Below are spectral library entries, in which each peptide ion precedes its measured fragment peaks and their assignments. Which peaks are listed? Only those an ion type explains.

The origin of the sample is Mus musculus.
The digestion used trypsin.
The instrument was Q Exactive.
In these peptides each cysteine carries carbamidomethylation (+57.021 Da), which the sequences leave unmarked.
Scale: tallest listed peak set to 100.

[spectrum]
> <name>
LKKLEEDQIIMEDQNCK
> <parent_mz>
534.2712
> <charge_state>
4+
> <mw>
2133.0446
m/z        Int.       Ion
147.113    53         y1
307.144    72         y2
404.159    33         y3-NH3
421.187    63         y3
483.766    18         b8-H2O++
484.260    29         b8-NH3++
492.773    69         b8++
531.235    35         y4-H2O
532.218    64         y4-NH3
549.242    17         y4
549.316    78         b9++
664.274    100        y5
775.310    16         y6-H2O
793.312    71         y6
856.468    31         b7
924.360    97         y7
984.534    100        b8
1097.606   15         b9
Conf.: firm, 99%

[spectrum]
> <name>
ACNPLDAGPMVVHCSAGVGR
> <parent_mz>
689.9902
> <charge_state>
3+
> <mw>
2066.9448
m/z        Int.       Ion
175.119    57         y1
204.081    10         a2
216.099    11         int. SAG
228.135    32         int. AGV
232.075    78         b2
232.140    10         y2
326.172    36         int. PLD
635.305    51         y12++
663.824    44         y13++
664.325    50         y13++ isotope
706.333    37         y7
756.856    15         y15++
843.392    100        y8
861.927    37         y17++
862.429    51         y17++ isotope
942.458    55         y9
1269.626   17         y12
1326.634   17         y13
Conf.: firm, 99%